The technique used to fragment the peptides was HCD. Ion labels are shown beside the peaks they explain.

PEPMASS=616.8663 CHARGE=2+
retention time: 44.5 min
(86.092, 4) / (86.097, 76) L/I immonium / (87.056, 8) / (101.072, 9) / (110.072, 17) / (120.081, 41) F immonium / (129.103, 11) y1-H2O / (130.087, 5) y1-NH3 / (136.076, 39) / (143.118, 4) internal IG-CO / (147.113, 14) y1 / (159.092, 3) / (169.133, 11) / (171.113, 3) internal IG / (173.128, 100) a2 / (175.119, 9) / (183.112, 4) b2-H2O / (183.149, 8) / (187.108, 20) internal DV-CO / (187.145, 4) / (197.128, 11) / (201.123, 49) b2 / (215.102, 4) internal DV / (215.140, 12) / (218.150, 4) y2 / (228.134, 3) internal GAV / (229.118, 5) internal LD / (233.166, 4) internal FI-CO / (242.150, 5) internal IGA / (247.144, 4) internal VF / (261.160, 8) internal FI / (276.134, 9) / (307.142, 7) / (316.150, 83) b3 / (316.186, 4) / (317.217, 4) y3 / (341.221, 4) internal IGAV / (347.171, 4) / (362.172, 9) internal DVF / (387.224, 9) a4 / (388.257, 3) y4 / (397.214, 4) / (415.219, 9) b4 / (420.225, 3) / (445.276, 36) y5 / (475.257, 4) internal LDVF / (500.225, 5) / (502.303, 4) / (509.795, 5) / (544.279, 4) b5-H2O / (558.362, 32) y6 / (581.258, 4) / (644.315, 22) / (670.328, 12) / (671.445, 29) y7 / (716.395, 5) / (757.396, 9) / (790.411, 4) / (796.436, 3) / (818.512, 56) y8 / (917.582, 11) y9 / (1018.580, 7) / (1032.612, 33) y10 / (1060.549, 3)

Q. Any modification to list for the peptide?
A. None to report.

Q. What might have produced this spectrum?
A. SLDVFIIGAVAK (high, 99%)

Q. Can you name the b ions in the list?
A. b2, b3 and b4.

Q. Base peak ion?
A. The signal at m/z 173.128 corresponds to a2, namely the first 2 residues (SL), charge 1+, minus CO.